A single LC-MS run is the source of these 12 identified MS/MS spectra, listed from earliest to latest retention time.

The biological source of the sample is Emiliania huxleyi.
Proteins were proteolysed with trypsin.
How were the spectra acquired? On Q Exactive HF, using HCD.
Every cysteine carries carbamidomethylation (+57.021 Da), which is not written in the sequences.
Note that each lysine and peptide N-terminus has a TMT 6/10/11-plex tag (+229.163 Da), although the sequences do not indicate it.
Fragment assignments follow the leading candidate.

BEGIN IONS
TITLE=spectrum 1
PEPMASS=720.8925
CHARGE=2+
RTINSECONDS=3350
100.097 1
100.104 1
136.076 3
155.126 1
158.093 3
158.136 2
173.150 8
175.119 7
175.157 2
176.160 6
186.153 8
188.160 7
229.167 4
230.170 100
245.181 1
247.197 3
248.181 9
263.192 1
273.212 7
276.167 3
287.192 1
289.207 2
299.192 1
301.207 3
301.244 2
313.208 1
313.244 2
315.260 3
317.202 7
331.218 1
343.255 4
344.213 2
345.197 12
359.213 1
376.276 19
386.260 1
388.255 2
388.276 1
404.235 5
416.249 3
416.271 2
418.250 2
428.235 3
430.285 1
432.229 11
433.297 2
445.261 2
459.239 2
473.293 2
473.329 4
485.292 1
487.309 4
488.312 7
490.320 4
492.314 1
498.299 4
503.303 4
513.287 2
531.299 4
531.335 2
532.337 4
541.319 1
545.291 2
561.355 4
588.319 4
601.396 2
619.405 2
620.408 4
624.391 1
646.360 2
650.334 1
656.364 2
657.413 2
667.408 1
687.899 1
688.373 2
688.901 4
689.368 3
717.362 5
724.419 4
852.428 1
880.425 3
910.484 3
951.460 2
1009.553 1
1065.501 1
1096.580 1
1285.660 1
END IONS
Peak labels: 376.276 y1 +K | 490.320 y2 +N | 561.355 y3 +A | 724.419 y4 +Y | 910.484 y6 +GE | 1009.553 y7 +V | 1096.580 y8 +S | 345.197 b1 +D | 432.229 b2 +S | 531.299 b3 +V | 588.319 b4 +G | 717.362 b5 +E | 880.425 b6 +Y | 951.460 b7 +A | 1065.501 b8 +N | 473.293 y2-17 | 513.287 b3-18 | 317.202 a1 | 404.235 a2 | 503.303 a3 | 689.368 a5 | 852.428 a6 | 136.076 Y immonium | 230.170 intact tag
Rank 1: DSVGEYANK
Estimated probability: 99%
Matched intensity: 53%
Measured neutral mass: 1439.770 Da

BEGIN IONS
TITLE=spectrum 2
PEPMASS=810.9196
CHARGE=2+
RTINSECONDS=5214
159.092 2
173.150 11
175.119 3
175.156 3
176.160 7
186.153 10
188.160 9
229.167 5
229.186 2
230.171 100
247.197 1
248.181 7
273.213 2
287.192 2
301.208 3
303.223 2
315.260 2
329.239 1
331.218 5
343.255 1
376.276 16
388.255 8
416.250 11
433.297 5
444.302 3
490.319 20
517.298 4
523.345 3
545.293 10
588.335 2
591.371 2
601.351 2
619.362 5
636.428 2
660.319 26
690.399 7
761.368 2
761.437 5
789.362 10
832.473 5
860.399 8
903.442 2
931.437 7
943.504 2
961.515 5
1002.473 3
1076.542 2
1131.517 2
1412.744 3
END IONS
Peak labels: 376.276 y1 +K | 433.297 y2 +G | 490.319 y3 +G | 619.362 y4 +E | 690.399 y5 +A | 761.437 y6 +A | 832.473 y7 +A | 961.515 y8 +E | 1076.542 y9 +D | 416.250 b1 +W | 545.293 b2 +E | 660.319 b3 +D | 789.362 b4 +E | 860.399 b5 +A | 931.437 b6 +A | 1002.473 b7 +A | 1131.517 b8 +E | 601.351 y4-18 | 943.504 y8-18 | 388.255 a1 | 517.298 a2 | 761.368 a4 | 903.442 a6 | 159.092 W immonium | 230.171 intact tag
Rank 1: WEDEAAAEGGK
Estimated probability: 99%
Matched intensity: 75%
Source protein: Uncharacterized protein (EMIHUDRAFT_448086, R1DUT1)
Protein's organism: Emiliania huxleyi
Measured neutral mass: 1619.825 Da

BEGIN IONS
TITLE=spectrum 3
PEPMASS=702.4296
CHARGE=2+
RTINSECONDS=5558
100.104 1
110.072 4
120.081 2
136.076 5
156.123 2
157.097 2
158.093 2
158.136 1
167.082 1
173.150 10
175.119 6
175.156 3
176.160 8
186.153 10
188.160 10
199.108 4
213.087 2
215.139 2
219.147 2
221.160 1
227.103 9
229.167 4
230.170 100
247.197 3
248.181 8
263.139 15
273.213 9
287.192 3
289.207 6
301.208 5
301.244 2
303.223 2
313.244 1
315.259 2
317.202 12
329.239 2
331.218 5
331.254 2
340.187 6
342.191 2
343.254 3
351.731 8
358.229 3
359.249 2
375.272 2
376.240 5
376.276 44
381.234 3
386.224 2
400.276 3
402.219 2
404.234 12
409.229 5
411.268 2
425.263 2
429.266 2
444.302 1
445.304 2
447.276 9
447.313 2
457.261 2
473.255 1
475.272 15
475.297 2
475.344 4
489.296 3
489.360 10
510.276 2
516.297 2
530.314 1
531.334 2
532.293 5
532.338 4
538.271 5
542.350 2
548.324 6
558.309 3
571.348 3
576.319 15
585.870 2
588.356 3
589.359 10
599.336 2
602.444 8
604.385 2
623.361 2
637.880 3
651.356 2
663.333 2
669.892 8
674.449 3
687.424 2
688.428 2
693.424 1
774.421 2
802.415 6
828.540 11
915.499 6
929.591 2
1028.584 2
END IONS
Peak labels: 376.276 y1 +K | 489.360 y2 +I | 602.444 y3 +L | 828.540 y5 +PE | 929.591 y6 +T | 317.202 b1 +S | 404.234 b2 +S | 475.272 b3 +A | 576.319 b4 +T | 802.415 b6 +PE | 915.499 b7 +L | 1028.584 b8 +I | 359.249 y1-17 | 386.224 b2-18 | 457.261 b3-18 | 558.309 b4-18 | 289.207 a1 | 376.240 a2 | 447.276 a3 | 548.324 a4 | 774.421 a6 | 693.424 parent-18(2+) | 340.187 internal PEL | 230.170 intact tag
Rank 1: SSATPELIK
Estimated probability: 99%
Matched intensity: 52%
Measured neutral mass: 1402.845 Da

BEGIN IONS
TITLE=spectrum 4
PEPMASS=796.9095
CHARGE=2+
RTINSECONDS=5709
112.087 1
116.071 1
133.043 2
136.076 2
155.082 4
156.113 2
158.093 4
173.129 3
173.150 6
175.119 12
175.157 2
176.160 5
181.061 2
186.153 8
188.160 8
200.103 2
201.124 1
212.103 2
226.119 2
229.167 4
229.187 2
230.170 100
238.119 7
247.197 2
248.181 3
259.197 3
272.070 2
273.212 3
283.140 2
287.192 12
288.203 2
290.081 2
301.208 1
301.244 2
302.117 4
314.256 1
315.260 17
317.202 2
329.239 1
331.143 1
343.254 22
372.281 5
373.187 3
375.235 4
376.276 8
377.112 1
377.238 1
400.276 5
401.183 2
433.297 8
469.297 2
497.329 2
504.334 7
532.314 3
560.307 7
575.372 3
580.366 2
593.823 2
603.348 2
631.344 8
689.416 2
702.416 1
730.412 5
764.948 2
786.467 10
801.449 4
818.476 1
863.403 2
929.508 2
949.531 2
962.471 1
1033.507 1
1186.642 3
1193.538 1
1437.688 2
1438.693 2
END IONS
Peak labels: 175.119 y1 +R | 288.203 y2 +L | 375.235 y3 +S | 863.403 y7 | 962.471 y8 +V | 1033.507 y9 +A | 1193.538 y10 +C | 287.192 b1 +G | 400.276 b2 +L | 560.307 b3 +C | 631.344 b4 +A | 730.412 b5 +V | 801.449 b6 +A | 929.508 b7 +Q | 158.093 y1-17 | 259.197 a1 | 372.281 a2 | 532.314 a3 | 603.348 a4 | 702.416 a5 | 331.143 internal CAV | 377.112 internal CES | 112.087 R-17 immonium | 133.043 C(cam) immonium | 230.170 intact tag
Rank 1: GLCAVAQCESLR
Estimated probability: 99%
Matched intensity: 50%
Measured neutral mass: 1591.804 Da
Probably mixed in: LPGM(ox)YPNAAGK (2+, m/z 796.95): 376.276 y1 | 433.297 y2 | 497.329 b3 | 504.334 y3 | 575.372 y4 | 689.416 y5 | 786.467 y6 | 949.531 y7

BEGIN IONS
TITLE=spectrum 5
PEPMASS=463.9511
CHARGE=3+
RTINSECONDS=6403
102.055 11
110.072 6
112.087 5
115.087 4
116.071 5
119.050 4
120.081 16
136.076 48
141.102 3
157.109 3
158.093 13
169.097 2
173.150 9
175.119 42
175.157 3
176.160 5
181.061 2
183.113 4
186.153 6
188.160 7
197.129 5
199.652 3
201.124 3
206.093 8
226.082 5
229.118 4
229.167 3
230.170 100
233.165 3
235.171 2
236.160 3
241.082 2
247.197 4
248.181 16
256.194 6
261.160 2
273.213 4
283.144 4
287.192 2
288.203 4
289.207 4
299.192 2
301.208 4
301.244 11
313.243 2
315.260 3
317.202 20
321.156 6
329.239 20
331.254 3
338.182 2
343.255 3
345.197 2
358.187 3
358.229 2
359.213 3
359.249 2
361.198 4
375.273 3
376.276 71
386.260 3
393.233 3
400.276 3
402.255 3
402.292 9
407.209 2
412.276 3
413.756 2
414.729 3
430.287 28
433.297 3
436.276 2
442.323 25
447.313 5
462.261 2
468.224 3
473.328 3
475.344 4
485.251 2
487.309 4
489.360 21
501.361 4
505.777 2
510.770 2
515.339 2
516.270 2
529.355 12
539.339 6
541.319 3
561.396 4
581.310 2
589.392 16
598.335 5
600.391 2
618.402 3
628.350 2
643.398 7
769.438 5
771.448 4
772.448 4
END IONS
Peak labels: 376.276 y1 +K | 489.360 y2 +L | 618.402 y3 +E | 317.202 b1 +S | 430.287 b2 +L | 529.355 b3 +V | 643.398 b4 +N | 772.448 b5 +E | 359.249 y1-17 | 600.391 y3-18 | 412.276 b2-18 | 289.207 a1 | 402.292 a2 | 501.361 a3 | 102.055 E immonium | 230.170 intact tag
Rank 1: SLVNEELK
Estimated probability: 99%
Matched intensity: 39%
Source protein: Clp protease ATP binding subunit (clpC, Q4G3D0)
Protein's organism: Emiliania huxleyi
Measured neutral mass: 1388.831 Da

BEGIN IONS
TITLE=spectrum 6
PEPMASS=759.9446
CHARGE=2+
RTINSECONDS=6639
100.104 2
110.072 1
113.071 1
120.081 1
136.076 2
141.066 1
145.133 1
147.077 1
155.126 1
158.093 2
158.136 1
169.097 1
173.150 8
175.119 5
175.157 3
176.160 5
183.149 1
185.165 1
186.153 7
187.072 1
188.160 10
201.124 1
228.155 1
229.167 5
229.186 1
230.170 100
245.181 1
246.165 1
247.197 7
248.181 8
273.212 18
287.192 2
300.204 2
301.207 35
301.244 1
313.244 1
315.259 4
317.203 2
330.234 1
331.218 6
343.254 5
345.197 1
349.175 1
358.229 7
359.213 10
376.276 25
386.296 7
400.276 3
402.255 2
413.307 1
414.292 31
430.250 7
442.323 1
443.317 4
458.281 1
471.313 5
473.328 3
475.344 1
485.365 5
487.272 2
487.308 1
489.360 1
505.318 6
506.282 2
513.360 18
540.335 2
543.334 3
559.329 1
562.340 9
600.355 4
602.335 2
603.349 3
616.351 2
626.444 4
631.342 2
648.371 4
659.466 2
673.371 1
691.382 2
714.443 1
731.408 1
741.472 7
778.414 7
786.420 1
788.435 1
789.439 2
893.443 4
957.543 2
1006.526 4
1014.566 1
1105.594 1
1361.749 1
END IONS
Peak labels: 376.276 y1 +K | 505.318 y2 +E | 562.340 y3 +G | 691.382 y4 +E | 778.414 y5 +S | 893.443 y6 +D | 1006.526 y7 +L | 1105.594 y8 +V | 301.207 b1 +A | 414.292 b2 +L | 513.360 b3 +V | 626.444 b4 +L | 741.472 b5 +D | 957.543 b7 +SE | 1014.566 b8 +G | 487.308 y2-18 | 673.371 y4-18 | 273.212 a1 | 386.296 a2 | 485.365 a3 | 230.170 intact tag
Rank 1: ALVLDSEGEK
Estimated probability: 99%
Matched intensity: 60%
Measured neutral mass: 1517.875 Da

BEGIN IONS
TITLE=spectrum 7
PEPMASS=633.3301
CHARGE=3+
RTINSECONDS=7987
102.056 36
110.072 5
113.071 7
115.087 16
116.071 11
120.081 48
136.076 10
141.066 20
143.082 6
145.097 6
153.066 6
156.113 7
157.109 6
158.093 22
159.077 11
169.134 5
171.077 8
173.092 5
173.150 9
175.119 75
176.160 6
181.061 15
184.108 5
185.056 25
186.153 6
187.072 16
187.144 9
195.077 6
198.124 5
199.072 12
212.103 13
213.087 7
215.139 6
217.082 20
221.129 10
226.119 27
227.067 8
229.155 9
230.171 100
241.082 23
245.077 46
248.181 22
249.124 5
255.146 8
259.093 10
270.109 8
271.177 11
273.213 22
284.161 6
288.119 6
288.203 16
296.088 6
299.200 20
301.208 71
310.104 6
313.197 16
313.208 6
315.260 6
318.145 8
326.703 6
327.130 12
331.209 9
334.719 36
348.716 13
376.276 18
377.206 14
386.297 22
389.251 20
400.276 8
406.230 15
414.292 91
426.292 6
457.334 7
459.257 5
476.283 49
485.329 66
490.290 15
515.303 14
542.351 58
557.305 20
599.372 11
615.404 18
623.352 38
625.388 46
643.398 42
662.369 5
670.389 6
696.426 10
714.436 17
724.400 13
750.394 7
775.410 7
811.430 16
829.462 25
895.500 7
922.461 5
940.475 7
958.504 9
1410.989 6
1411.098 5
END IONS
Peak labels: 175.119 y1 +R | 288.203 y2 +L | 389.251 y3 +T | 476.283 y4 +S | 623.352 y5 +F | 724.400 y6 +T | 811.430 y7 +S | 940.475 y8 +E | 301.208 b1 +A | 414.292 b2 +I | 485.329 b3 +A | 542.351 b4 +G | 643.398 b5 +T | 714.436 b6 +A | 829.462 b7 +D | 958.504 b8 +E | 157.109 y1-18 | 158.093 y1-17 | 271.177 y2-17 | 459.257 y4-17 | 922.461 y8-18 | 625.388 b5-18 | 696.426 b6-18 | 273.213 a1 | 386.297 a2 | 457.334 a3 | 615.404 a5 | 141.066 internal GT-18 | 145.097 internal TA-28 | 159.077 internal GT | 173.092 internal TA | 187.072 internal AD | 187.144 internal TL-28 | 199.072 internal ES-18 | 215.139 internal TL | 217.082 internal ES | 221.129 internal TF-28 | 227.067 internal DE-18 | 241.082 internal EE-18 | 245.077 internal DE | 249.124 internal TF | 259.093 internal EE | 270.109 internal TAD-18 | 288.119 internal TAD | 102.056 E immonium | 120.081 F immonium | 230.171 intact tag
Rank 1: AIAGTADEESTFSTLR
Estimated probability: 99%
Matched intensity: 68%
Source protein: Small ribosomal subunit protein uS3c (rps3, Q4G359)
Protein's organism: Emiliania huxleyi
Measured neutral mass: 1896.968 Da

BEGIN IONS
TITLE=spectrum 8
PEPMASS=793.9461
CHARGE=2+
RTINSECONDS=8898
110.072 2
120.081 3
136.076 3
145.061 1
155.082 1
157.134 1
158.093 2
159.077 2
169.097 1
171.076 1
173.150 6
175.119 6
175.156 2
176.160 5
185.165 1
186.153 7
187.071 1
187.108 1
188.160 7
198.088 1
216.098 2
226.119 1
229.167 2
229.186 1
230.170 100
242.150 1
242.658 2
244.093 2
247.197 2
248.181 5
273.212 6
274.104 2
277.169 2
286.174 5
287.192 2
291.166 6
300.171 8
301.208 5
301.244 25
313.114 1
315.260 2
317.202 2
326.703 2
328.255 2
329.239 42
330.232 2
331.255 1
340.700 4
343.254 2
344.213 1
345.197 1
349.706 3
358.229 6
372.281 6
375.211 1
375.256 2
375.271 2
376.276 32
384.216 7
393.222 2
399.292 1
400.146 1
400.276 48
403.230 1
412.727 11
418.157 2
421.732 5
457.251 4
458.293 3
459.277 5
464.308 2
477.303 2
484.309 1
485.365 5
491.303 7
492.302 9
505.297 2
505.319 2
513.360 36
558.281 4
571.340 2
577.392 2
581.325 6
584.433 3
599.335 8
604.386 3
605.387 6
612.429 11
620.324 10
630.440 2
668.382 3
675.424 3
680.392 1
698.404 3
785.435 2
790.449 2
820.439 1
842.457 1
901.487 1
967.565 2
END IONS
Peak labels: 376.276 y1 +K | 505.319 y2 +E | 668.382 y3 +Y | 967.565 y6 +VTV | 301.208 b1 +A | 358.229 b2 +G | 505.297 b3 +F | 620.324 b4 +D | 820.439 b6 +VT | 273.212 a1 | 330.232 a2 | 477.303 a3 | 785.435 parent-17(2+) | 120.081 F immonium | 136.076 Y immonium | 230.170 intact tag
Rank 1: AGFDVTVYEK
Estimated probability: 90%
Matched intensity: 31%
Measured neutral mass: 1585.878 Da

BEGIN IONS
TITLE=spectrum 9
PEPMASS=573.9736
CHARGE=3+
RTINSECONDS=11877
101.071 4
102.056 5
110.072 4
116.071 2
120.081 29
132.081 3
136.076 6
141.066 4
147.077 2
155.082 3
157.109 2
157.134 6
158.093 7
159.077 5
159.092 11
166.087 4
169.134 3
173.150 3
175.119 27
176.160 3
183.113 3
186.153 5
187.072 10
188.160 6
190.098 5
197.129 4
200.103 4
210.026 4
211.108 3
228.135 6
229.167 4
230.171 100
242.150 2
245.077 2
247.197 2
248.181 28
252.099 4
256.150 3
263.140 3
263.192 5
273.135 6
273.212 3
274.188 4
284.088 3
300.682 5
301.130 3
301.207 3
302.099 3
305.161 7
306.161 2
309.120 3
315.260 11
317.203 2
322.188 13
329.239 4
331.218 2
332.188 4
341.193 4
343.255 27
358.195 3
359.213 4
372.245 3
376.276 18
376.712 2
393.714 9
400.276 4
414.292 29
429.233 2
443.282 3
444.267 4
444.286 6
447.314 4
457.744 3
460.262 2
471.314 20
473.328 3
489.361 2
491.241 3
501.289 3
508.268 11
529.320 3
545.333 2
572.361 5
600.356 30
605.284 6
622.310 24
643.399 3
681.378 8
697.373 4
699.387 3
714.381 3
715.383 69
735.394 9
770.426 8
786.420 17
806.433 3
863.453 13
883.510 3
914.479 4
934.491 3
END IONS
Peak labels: 175.119 y1 +R | 322.188 y2 +F | 508.268 y3 +W | 622.310 y4 +N | 735.394 y5 +L | 806.433 y6 +A | 863.453 y7 +G | 934.491 y8 +A | 343.255 b1 +I | 414.292 b2 +A | 471.314 b3 +G | 600.356 b4 +E | 715.383 b5 +D | 786.420 b6 +A | 914.479 b8 +AG | 157.109 y1-18 | 158.093 y1-17 | 305.161 y2-17 | 491.241 y3-17 | 605.284 y4-17 | 697.373 b5-18 | 315.260 a1 | 572.361 a4 | 159.077 internal GE-28 | 187.072 internal GE | 200.103 internal AAG | 228.135 internal LN | 242.150 internal GAL | 245.077 internal ED | 273.135 internal NW-28 | 284.088 internal GED-18 | 301.130 internal NW | 302.099 internal GED | 102.056 E immonium | 120.081 F immonium | 159.092 W immonium | 230.171 intact tag
Rank 1: IAGEDAAGALNWFR
Estimated probability: 99%
Matched intensity: 66%
Measured neutral mass: 1718.899 Da

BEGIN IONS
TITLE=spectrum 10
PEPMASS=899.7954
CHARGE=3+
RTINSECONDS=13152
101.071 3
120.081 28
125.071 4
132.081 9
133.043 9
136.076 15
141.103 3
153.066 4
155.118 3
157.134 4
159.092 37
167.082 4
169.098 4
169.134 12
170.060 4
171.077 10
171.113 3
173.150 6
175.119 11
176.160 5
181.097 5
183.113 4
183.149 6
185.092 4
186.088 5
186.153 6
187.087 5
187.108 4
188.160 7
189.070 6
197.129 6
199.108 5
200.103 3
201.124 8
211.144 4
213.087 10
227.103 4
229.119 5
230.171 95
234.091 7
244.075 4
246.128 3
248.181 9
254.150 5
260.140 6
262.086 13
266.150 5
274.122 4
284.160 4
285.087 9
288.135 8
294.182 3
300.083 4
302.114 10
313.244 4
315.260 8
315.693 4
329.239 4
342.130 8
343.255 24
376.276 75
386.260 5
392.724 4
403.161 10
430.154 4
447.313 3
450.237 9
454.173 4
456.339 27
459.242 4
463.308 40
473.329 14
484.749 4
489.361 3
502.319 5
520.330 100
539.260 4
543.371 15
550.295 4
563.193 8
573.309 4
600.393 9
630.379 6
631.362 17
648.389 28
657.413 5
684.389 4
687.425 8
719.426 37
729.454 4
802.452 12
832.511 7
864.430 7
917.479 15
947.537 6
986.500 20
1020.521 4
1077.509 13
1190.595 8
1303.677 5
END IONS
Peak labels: 376.276 y1 +K | 463.308 y2 +S | 520.330 y3 +G | 648.389 y4 +Q | 719.426 y5 +A | 832.511 y6 +I | 947.537 y7 +D | 343.255 b1 +L | 456.339 b2 +L | 543.371 b3 +S | 600.393 b4 +G | 687.425 b5 +S | 802.452 b6 +D | 917.479 b7 +D | 1077.509 b8 +C | 1190.595 b9 +L | 1303.677 b10 +I | 502.319 y3-18 | 630.379 y4-18 | 631.362 y4-17 | 315.693 y4-18(2+) | 315.260 a1 | 183.113 internal LS-18 | 186.088 internal QG | 200.103 internal AQ | 201.124 internal LS | 229.119 internal DI | 234.091 internal CT-28 | 244.075 internal CT-18 | 246.128 internal CL-28 | 260.140 internal TW-28 | 262.086 internal CT | 274.122 internal CL | 288.135 internal TW | 302.114 internal WD | 403.161 internal TWD | 563.193 internal CTWD | 101.071 Q immonium | 133.043 C(cam) immonium | 159.092 W immonium | 230.171 intact tag
Rank 1: LLSGSDDCLICTWDIAQGSK
Estimated probability: 99%
Matched intensity: 66%
Source protein: Histone-binding protein RBBP4-like N-terminal domain-containing protein (EMIHUDRAFT_350324, R1BY95)
Protein's organism: Emiliania huxleyi
Measured neutral mass: 2696.364 Da

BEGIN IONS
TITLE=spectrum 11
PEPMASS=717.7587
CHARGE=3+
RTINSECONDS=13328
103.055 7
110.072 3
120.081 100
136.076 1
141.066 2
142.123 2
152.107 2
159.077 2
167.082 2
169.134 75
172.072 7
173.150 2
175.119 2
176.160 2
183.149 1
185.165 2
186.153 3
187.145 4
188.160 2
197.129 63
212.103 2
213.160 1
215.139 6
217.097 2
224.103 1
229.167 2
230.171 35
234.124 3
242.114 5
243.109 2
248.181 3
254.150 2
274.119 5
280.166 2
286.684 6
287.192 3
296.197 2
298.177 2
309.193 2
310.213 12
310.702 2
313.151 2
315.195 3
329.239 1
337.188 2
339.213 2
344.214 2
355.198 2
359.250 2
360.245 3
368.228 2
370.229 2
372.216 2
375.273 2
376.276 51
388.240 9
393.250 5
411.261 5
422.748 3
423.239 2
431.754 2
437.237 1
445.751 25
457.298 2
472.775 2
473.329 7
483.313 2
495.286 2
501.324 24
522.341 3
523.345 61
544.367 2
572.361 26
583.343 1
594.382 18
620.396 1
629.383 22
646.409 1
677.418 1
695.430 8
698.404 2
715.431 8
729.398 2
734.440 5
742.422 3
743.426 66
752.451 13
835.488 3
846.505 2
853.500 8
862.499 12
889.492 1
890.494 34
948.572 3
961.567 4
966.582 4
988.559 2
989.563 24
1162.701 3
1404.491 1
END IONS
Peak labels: 376.276 y1 +K | 523.345 y2 +F | 594.382 y3 +A | 695.430 y4 +T | 752.451 y5 +G | 853.500 y6 +T | 966.582 y7 +L | 1162.701 y9 +PV | 287.192 b1 +G | 388.240 b2 +T | 501.324 b3 +L | 572.361 b4 +A | 629.383 b5 +G | 743.426 b6 +N | 890.494 b7 +F | 989.563 b8 +V | 359.250 y1-17 | 677.418 y4-18 | 339.213 y4-18(2+) | 734.440 y5-18 | 835.488 y6-18 | 948.572 y7-18 | 370.229 b2-18 | 483.313 b3-18 | 360.245 a2 | 473.329 a3 | 544.367 a4 | 715.431 a6 | 862.499 a7 | 961.567 a8 | 141.066 internal TG-18 | 159.077 internal TG | 169.134 internal VP-28 | 172.072 internal GN | 185.165 internal VL-28 | 187.145 internal TL-28 | 197.129 internal VP | 213.160 internal VL | 215.139 internal TL | 243.109 internal AGN | 296.197 internal VPV | 310.213 internal PVL | 411.261 internal PVLT | 120.081 F immonium | 230.171 intact tag
Rank 1: GTLAGNFVPVLTGTAFK
Estimated probability: 99%
Matched intensity: 83%
Source protein: Tr-type G domain-containing protein (EHUX00137_LOCUS10795, A0A7S3RYX1)
Protein's organism: Emiliania huxleyi
Measured neutral mass: 2150.254 Da

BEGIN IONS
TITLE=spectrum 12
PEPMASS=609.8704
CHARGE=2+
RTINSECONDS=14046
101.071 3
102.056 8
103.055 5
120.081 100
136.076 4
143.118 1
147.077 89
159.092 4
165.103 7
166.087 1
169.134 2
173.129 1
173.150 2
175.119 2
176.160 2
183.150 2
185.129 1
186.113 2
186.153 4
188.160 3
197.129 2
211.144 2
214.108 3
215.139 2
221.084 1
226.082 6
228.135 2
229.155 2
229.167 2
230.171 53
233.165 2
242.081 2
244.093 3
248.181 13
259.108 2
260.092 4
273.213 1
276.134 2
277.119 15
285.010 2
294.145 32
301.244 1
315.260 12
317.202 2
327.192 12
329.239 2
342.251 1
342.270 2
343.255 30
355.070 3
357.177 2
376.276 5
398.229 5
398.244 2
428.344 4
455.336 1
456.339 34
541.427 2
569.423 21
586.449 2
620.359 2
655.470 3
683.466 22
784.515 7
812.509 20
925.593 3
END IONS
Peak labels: 147.077 y1 +Q | 294.145 y2 +F | 343.255 b1 +I | 456.339 b2 +L | 569.423 b3 +L | 683.466 b4 +N | 812.509 b5 +E | 925.593 b6 +I | 276.134 y2-18 | 277.119 y2-17 | 315.260 a1 | 428.344 a2 | 541.427 a3 | 655.470 a4 | 784.515 a5 | 226.082 internal NE-18 | 228.135 internal LN | 244.093 internal NE | 357.177 internal LNE | 101.071 Q immonium | 102.056 E immonium | 120.081 F immonium | 230.171 intact tag
Rank 1: ILLNEIFQ
Estimated probability: 99%
Matched intensity: 79%
Source protein: DNA-directed RNA polymerase subunit beta' (rpoC1, Q4G3A6)
Protein's organism: Emiliania huxleyi
Measured neutral mass: 1217.726 Da